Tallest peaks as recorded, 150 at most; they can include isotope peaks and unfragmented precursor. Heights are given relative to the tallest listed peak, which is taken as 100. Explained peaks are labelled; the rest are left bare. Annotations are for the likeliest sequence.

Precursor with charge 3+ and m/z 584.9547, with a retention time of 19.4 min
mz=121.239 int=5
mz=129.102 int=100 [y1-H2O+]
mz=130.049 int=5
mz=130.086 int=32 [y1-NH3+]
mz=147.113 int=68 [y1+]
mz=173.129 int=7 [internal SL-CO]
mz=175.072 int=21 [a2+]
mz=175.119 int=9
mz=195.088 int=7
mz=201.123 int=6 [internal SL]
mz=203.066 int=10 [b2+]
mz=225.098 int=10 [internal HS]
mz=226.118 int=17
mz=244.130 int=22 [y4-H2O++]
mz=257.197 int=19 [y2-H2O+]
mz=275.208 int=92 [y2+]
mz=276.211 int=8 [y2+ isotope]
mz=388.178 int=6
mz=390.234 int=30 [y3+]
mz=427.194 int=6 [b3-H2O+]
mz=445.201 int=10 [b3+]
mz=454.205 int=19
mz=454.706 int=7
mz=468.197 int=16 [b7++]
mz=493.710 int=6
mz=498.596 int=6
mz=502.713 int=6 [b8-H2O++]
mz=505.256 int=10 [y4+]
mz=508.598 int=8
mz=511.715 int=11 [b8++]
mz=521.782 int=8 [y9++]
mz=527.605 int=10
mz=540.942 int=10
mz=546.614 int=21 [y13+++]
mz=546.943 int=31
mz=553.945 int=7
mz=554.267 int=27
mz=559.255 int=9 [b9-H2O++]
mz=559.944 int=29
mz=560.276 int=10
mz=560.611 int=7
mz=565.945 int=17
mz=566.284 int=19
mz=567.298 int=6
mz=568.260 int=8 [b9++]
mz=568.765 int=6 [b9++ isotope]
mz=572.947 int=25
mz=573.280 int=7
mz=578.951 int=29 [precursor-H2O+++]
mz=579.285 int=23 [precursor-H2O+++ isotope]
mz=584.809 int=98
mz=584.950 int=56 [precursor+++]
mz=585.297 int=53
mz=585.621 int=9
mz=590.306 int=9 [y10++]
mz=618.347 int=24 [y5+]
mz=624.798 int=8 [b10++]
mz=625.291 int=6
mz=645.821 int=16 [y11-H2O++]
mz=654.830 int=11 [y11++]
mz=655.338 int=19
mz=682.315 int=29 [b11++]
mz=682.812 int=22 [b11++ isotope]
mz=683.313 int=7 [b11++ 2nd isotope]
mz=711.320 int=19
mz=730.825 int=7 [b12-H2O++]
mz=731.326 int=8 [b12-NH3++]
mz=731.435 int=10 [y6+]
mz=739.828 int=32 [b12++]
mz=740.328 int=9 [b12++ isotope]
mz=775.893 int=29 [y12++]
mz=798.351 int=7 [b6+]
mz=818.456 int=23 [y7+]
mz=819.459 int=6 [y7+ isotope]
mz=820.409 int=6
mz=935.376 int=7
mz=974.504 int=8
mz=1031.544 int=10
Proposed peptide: DSK[GG]EHSHSLLDDKK
ID confidence: 99%
Modified residues: a diglycine remnant of ubiquitin on K3 | Chemical formula: C72H117N23O28 | Precursor error: -0.9 ppm | Explained intensity: 63% | Cleavages seen: 13 of 13 | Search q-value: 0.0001 | Organism: Mus musculus | Precursor neutral mass: 1751.842 Da | Residues whose order the peaks leave open: none

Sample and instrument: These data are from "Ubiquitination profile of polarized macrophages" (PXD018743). Organism of origin: Mus musculus. Conditions of this sample: material: macrophages; treatment: vehicle (PBS); extract: K-ε-GG ubiquitin remnant peptide enrichment. Digestion of the proteins employed trypsin. The fragmentation method was HCD, and the measurements were made on Q Exactive.